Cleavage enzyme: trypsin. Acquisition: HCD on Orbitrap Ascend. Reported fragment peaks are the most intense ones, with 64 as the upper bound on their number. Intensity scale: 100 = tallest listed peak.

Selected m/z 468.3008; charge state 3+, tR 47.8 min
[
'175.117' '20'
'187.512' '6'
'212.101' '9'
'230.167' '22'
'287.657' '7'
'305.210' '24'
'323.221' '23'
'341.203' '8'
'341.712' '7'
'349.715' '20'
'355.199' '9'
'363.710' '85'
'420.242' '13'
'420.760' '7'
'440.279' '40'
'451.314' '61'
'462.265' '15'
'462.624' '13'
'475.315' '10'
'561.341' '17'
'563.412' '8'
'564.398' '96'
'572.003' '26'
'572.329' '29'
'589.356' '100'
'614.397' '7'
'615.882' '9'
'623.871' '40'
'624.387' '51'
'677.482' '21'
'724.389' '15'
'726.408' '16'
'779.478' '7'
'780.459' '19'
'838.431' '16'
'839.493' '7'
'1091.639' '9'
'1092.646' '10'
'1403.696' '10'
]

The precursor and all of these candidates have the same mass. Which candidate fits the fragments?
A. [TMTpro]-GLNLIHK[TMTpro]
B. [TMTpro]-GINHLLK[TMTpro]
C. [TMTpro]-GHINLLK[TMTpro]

It's B: [TMTpro]-GINHLLK[TMTpro].

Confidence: probable, 95%
Peak assignments: 305.210 [whole tag] | 355.199 [b4-NH3++] | 363.710 [b4++] | 451.314 [y1] | 462.624 [parent-NH3+++] | 475.315 [b2] | 564.398 [y2] | 572.329 [b3-NH3] | 589.356 [b3] | 677.482 [y3] | 726.408 [b4] | 839.493 [b5]